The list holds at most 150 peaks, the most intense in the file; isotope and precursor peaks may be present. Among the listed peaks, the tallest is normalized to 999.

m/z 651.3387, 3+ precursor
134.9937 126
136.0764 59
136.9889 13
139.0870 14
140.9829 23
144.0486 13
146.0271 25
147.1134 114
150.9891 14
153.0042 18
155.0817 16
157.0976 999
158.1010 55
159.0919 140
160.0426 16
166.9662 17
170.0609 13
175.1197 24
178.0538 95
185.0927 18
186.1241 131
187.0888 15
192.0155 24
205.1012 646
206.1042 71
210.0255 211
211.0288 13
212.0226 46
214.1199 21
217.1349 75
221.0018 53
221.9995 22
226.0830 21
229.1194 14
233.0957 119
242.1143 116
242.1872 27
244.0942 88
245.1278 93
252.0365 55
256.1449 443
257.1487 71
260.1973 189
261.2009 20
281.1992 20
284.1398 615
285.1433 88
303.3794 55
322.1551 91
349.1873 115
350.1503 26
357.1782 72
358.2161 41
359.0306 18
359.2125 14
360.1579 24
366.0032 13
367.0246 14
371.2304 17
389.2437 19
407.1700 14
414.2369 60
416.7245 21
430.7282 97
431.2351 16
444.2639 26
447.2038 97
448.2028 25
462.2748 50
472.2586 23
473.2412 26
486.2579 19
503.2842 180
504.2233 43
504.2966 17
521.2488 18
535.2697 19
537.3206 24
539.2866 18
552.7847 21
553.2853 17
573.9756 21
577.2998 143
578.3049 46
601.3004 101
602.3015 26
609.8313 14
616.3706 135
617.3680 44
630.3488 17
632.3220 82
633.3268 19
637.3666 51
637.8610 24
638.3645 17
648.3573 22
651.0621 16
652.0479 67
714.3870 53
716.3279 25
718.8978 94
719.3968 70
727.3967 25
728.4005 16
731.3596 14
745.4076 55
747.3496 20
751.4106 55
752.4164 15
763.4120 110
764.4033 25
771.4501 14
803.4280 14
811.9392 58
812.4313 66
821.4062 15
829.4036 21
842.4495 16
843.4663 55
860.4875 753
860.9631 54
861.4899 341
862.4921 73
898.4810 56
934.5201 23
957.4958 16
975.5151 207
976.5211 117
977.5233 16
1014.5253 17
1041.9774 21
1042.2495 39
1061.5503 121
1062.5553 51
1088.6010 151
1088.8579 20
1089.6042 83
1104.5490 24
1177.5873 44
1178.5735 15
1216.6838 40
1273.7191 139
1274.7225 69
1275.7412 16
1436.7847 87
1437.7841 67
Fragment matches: 147.11: y1, 260.20: y2, 389.24: y3, 503.28: y4, 616.37: y5, 860.49: y7, 975.52: y8, 1088.60: y9, 1216.68: y10, 1273.72: y11, 637.37: y11++, 1436.78: y12, 718.90: y12++, 811.94: y13++, 573.98: y14+++, 233.10: b2, 242.19: y2-H2O, 371.23: y3-H2O, 486.26: y4-NH3, 843.47: y7-NH3, 957.50: y8-H2O, 803.43: y13-NH3++, 205.10: a2, 349.19: internal-YGK, 357.18: internal-INE, 358.22: internal-PFI, 360.16: internal-DPF, 407.17: internal-WYG, 414.24: internal-GKID, 447.20: internal-PWY, 462.27: internal-YGKI, 472.26: internal-PFIN, 473.24: internal-IDPF, 504.22: internal-PWYG, 535.27: internal-WYGK, 601.30: internal-PFINE, 632.32: internal-PWYGK, 714.39: internal-PFINEL, 745.41: internal-PWYGKI, 136.08: immonium Y, 159.09: immonium W, 206.10: a2 isotope, 261.20: y2 isotope, 448.20: internal-PWY isotope, 602.30: internal-PFINE isotope, 617.37: y5 isotope, 633.33: internal-PWYGK isotope, 719.40: y12++ isotope, 861.49: y7 isotope, 862.49: y7 2nd isotope, 976.52: y8 isotope, 977.52: y8 2nd isotope, 1089.60: y9 isotope, 1274.72: y11 isotope, 1437.78: y12 isotope
Likeliest peptide: TMPWYGKIDPFINELK (0.99)
Chemical formula: C93H138N20O24S
Calculated monoisotopic mass: 1950.9914 Da
Mass error: +1.5 ppm
Bonds covered: 13 of 15
Measured neutral mass: 1950.994 Da

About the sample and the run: Digestion protease: trypsin. The mass spectrometer used was Q Exactive HF, with HCD as the fragmentation method.